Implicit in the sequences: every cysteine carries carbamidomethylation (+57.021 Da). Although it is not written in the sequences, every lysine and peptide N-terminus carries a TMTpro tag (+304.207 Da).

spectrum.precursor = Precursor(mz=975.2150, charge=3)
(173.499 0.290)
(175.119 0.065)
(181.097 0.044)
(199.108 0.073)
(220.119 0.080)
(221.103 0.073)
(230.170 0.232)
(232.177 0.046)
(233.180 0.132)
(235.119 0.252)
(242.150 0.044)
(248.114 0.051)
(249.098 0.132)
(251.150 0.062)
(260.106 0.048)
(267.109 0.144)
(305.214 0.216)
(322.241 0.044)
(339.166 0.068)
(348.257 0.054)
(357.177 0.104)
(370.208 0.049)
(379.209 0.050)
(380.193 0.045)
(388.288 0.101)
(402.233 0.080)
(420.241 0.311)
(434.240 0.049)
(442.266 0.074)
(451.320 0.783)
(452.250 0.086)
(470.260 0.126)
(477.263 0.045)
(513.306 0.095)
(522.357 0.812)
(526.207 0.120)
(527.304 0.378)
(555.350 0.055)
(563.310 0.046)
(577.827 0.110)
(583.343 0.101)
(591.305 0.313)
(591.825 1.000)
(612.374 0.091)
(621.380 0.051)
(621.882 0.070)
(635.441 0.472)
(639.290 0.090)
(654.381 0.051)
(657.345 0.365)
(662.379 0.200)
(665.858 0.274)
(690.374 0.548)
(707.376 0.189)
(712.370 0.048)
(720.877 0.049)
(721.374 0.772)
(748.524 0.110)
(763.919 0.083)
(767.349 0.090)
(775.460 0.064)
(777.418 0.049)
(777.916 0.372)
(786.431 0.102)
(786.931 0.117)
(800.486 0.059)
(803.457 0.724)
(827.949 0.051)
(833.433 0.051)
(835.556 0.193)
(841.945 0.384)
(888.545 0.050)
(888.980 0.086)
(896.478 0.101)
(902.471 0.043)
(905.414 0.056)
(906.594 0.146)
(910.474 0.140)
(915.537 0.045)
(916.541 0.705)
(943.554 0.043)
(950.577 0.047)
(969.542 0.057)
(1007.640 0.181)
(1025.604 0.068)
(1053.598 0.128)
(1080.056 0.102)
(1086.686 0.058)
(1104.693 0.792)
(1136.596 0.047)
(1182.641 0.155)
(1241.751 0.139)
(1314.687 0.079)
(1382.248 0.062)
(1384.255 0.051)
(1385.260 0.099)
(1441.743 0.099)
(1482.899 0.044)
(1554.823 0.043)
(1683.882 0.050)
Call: DGNVLLHEMQIQHPTASLIAK
Chance of being right: 0.50
Alternatives: DGNVLLHEMQIQHPTASIIAK, 0.50
Observed mass: 2922.623 Da
Peak assignments under the best match: 451.320: y1, 522.357: y2, 635.441: y3, 748.524: y4, 835.556: y5, 906.594: y6, 1007.640: y7, 1104.693: y8, 1241.751: y9, 621.380: y9 2+, 1482.899: y11, 420.241: b1, 477.263: b2, 591.305: b3, 690.374: b4, 803.457: b5, 916.541: b6, 1053.598: b7, 527.304: b7 2+, 1182.641: b8, 591.825: b8 2+, 657.345: b9 2+, 1441.743: b10, 721.374: b10 2+, 1554.823: b11, 777.916: b11 2+, 841.945: b12 2+, 910.474: b13 2+, 1086.686: y8-H2O, 612.374: y9-H2O 2+, 786.431: b5-NH3, 712.370: b10-H2O 2+, 833.433: b12-NH3 2+, 1080.056: b17-NH3 2+, 1136.596: b18-NH3 2+, 563.310: a3, 662.379: a4, 775.460: a5, 888.545: a6, 1025.604: a7, 969.542: precursor-NH3 3+, 181.097: int PT-H2O, 199.108: int PT, 235.119: int HP, 242.150: int QI, 249.098: int HE-H2O, 251.150: int LH, 260.106: int MQ, 267.109: int HE, 357.177: int PTAS, 370.208: int QIQ, 379.209: int IQH, 380.193: int LHE, 470.260: int PTASL, 526.207: int HEMQ, 583.343: int PTASLI, 305.214: tag ion, 621.882: y9 2+ isotope

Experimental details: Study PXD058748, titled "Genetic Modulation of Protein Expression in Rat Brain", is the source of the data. The analysed material came from Rattus norvegicus. Sample details: material: whole brain. Protease used: trypsin. Spectra were recorded on Orbitrap Fusion using HCD fragmentation.